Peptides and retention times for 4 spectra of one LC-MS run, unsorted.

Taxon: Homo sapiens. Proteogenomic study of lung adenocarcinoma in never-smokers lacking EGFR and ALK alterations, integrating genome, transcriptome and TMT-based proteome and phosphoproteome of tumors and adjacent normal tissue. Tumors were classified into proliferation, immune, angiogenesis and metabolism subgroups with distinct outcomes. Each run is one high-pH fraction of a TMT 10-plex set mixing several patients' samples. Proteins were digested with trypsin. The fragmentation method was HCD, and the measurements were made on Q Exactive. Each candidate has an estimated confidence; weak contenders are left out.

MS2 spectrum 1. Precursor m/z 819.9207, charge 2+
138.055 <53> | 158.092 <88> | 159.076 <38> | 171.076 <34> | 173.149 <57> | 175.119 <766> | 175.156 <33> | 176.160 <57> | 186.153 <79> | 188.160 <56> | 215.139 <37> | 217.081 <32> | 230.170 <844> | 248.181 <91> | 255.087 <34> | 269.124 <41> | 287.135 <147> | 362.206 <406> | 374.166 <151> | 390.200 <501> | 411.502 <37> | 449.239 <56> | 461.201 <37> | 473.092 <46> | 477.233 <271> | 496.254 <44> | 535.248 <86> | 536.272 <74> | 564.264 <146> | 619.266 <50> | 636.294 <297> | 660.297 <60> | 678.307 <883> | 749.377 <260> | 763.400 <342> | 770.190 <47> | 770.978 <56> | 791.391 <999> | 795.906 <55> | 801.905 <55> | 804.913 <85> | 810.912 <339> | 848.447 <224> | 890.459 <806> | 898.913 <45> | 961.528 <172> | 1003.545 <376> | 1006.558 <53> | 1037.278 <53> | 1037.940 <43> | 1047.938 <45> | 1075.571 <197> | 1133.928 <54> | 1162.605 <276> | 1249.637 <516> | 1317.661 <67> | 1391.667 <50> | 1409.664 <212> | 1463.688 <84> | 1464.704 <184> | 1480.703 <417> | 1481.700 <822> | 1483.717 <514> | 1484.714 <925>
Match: [TMT6plex]-C[Carbamidomethyl]SSNLVLTGSSER
Est. probability: 0.99
Explained peaks: y1-17 158.092 | TG internal 159.076 | y1 175.119 | LT internal 215.139 | SE internal 217.081 | tag ion 230.170 | y2-17 287.135 | a1 362.206 | y3-17 374.166 | b1 390.200 | a2 449.239 | y4-17 461.201 | b2 477.233 | y5 535.248 | a3 536.272 | b3 564.264 | y6-17 619.266 | y6 636.294 | b4-18 660.297 | b4 678.307 | y7 749.377 | a5 763.400 | b5 791.391 | precursor-18^2 810.912 | y8 848.447 | b6 890.459 | y9 961.528 | b7 1003.545 | y10 1075.571 | y11 1162.605 | y12 1249.637 | b11-18 1317.661
RT: 112.3 min

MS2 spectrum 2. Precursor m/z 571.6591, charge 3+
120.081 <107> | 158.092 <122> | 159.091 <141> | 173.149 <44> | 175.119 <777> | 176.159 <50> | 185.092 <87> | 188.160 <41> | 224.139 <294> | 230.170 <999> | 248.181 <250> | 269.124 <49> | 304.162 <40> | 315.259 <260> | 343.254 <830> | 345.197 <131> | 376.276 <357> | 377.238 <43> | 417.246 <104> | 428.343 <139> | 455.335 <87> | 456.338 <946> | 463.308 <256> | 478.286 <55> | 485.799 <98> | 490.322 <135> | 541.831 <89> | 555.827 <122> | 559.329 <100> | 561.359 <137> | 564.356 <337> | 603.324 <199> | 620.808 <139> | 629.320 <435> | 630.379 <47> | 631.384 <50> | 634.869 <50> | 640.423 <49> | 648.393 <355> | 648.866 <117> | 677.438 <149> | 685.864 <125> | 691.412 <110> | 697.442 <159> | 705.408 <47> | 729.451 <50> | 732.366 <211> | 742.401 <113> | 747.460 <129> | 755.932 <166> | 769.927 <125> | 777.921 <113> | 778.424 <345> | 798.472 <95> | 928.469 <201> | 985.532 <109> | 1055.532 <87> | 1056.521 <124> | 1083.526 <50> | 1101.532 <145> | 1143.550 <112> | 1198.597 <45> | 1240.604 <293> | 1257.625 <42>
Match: [TMT6plex]-LIPSGAGREWLER
Est. probability: 0.99
Explained peaks: y1-17 158.092 | W immonium 159.091 | y1 175.119 | PS internal 185.092 | tag ion 230.170 | y2 304.162 | a1 315.259 | b1 343.254 | y3 417.246 | a2 428.343 | b2 456.338 | b9^2 555.827 | y4 603.324 | y11-17^2 620.808 | y11^2 629.320 | b4 640.423 | b10^2 648.866 | y12^2 685.864 | b5 697.442 | b11^2 705.408 | y5 732.366 | b12^2 769.927 | y7-17 928.469 | y9-18 1055.532 | y9-17 1056.521 | y10-17 1143.550 | y11-17 1240.604 | y11 1257.625
RT: 143.1 min

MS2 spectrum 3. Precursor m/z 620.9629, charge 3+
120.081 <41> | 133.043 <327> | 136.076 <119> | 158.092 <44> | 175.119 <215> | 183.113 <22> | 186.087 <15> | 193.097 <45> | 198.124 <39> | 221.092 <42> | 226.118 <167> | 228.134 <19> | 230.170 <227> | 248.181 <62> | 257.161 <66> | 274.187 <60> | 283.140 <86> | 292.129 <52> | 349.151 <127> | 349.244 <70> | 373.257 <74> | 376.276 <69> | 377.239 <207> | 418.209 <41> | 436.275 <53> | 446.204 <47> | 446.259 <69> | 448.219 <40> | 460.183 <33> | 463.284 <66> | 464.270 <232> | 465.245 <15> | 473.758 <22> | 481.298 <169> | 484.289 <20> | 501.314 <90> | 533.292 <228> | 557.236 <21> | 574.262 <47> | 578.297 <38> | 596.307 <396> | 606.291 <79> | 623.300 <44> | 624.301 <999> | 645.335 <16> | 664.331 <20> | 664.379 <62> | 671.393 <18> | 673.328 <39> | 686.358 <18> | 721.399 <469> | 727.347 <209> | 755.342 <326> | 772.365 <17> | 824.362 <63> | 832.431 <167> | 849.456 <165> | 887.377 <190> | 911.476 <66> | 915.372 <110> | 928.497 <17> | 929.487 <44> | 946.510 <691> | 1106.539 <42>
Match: [TMT6plex]-FSC[Carbamidomethyl]MC[Carbamidomethyl]PQGYQVVR
Est. probability: 0.99
Explained peaks: F immonium 120.081 | C(cam) immonium 133.043 | Y immonium 136.076 | y1-17 158.092 | y1 175.119 | QG internal 186.087 | GY-28 internal 193.097 | PQ-28 internal 198.124 | GY internal 221.092 | PQ internal 226.118 | QV internal 228.134 | tag ion 230.170 | y2-17 257.161 | y2 274.187 | PQG internal 283.140 | YQ internal 292.129 | QGY internal 349.151 | a1 349.244 | y3 373.257 | b1 377.239 | a2 436.275 | PQGY internal 446.204 | b2-18 446.259 | GYQV internal 448.219 | b2 464.270 | y8-17^2 465.245 | y8^2 473.758 | y4-17 484.289 | y4 501.314 | PQGYQ internal 574.262 | a3 596.307 | b3-18 606.291 | b3 624.301 | y5 664.379 | PQGYQV internal 673.328 | y6 721.399 | a4 727.347 | b4 755.342 | y7-17 832.431 | y7 849.456 | a5 887.377 | b5 915.372 | y8-17 929.487 | y8 946.510 | y9 1106.539
RT: 142.4 min

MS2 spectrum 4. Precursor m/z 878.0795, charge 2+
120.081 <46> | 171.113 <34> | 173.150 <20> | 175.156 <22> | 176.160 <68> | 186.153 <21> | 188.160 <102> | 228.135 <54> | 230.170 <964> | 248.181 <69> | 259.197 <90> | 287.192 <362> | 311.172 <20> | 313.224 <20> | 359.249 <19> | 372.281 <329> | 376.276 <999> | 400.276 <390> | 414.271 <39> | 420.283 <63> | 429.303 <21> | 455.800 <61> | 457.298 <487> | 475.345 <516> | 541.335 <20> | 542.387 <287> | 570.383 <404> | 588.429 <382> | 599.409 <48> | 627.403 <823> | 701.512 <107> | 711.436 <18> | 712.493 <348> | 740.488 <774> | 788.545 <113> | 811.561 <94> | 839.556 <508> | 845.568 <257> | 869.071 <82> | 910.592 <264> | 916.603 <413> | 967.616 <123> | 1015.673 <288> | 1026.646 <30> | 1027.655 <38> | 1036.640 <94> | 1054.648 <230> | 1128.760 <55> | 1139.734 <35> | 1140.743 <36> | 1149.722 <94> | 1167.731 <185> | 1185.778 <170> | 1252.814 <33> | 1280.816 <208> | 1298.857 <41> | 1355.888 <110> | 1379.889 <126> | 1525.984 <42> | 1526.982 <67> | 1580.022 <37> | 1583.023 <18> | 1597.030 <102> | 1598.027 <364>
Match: [TMT6plex]-GLGLGIVAGSLLVK[TMT6plex]
Est. probability: 0.99
Explained peaks: LG internal 171.113 | GLG internal 228.135 | tag ion 230.170 | a1 259.197 | b1 287.192 | y1-17 359.249 | a2 372.281 | y1 376.276 | b2 400.276 | a3 429.303 | b3 457.298 | y2 475.345 | a4 542.387 | b4 570.383 | y3 588.429 | a5 599.409 | b5 627.403 | y4 701.512 | a6 712.493 | b6 740.488 | y5 788.545 | a7 811.561 | b7 839.556 | y6 845.568 | precursor-18^2 869.071 | b8 910.592 | y7 916.603 | b9 967.616 | y8 1015.673 | a10 1026.646 | a10 M+1 1027.655 | b10-18 1036.640 | b10 1054.648 | y9 1128.760 | a11 1139.734 | a11 M+1 1140.743 | b11-18 1149.722 | b11 1167.731 | y10 1185.778 | a12 1252.814 | b12 1280.816 | y11 1298.857 | y12 1355.888 | b13 1379.889
RT: 174.1 min